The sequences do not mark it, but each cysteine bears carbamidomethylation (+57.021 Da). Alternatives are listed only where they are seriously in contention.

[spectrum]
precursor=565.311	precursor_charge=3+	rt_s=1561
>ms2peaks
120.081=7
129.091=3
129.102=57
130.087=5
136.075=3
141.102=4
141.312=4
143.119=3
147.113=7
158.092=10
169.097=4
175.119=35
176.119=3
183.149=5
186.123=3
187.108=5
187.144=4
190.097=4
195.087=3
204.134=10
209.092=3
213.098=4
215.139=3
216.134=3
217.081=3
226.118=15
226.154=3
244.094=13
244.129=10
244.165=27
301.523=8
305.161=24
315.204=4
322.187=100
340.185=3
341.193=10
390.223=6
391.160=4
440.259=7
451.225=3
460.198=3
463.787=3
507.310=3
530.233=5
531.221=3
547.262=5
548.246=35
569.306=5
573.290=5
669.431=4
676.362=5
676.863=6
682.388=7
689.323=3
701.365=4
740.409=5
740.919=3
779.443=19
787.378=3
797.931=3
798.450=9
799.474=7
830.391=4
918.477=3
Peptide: VDKSELDKPLEVHGK
Assignment confidence: 99%
Runners-up: n/a
Modified residues: none; Matched intensity: 29%; Bond coverage: 11 of 14; Neutral mass: 1692.911 Da
Annotated peaks: 129.102 y1-H2O, 130.087 y1-NH3, 147.113 y1, 186.123 y2-H2O, 187.108 a2, 204.134 y2, 315.204 a3, 341.193 y3, 390.223 y7²⁺, 440.259 y4, 569.306 y5, 676.362 y12²⁺, 676.863 y12²⁺ iso1, 682.388 y6, 740.409 y13²⁺, 779.443 y7, 787.378 b7, 797.931 y14²⁺

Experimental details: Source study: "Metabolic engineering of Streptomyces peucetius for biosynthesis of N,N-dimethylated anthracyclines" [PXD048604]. Sample source (organism): Streptomyces peucetius subsp. caesius. The proteins had been digested by trypsin. Precursors were fragmented using HCD; instrument: Q Exactive HF.